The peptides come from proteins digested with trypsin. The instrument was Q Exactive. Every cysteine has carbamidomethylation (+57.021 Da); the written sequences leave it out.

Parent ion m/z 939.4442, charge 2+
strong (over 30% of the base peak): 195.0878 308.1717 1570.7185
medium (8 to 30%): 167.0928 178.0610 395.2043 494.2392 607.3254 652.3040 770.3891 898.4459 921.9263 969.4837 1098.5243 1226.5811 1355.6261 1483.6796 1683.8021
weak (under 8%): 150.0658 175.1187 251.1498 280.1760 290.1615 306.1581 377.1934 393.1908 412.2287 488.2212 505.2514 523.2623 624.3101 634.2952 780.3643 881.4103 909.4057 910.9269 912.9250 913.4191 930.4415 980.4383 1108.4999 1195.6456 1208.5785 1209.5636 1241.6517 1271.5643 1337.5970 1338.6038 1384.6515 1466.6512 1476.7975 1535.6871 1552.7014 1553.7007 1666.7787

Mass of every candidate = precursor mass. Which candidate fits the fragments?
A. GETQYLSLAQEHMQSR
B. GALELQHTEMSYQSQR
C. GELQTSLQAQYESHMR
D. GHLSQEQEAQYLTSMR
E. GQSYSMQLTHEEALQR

(D)
In terms of matched b and y ions, the counts are 2 for A, 2 for B, 3 for C, 26 for D and 2 for E.

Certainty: confident, 99%
Peak labels:
y1	175.1187
y2	306.1581
y3	393.1908
y4	494.2392
y5	607.3254
y6	770.3891
y7	898.4459
y8	969.4837
y9	1098.5243
y10	1226.5811
y11	1355.6261
y12	1483.6796
y13	1570.7185
y14	1683.8021
y15(2+)	910.9269
b2	195.0878
b3	308.1717
b4	395.2043
b5	523.2623
b6	652.3040
b7	780.3643
b8	909.4057
b9	980.4383
b10	1108.4999
b11	1271.5643
b12	1384.6515
y7-17	881.4103
y10-18	1208.5785
y10-17	1209.5636
y11-17	1338.6038
y12-17	1466.6512
y13-18	1552.7014
y13-17	1553.7007
y14-17	1666.7787
b3-18	290.1615
b4-18	377.1934
b5-18	505.2514
b6-18	634.2952
a2	167.0928
a3	280.1760
a6	624.3101
precursor-18(2+)	930.4415
int HL	251.1498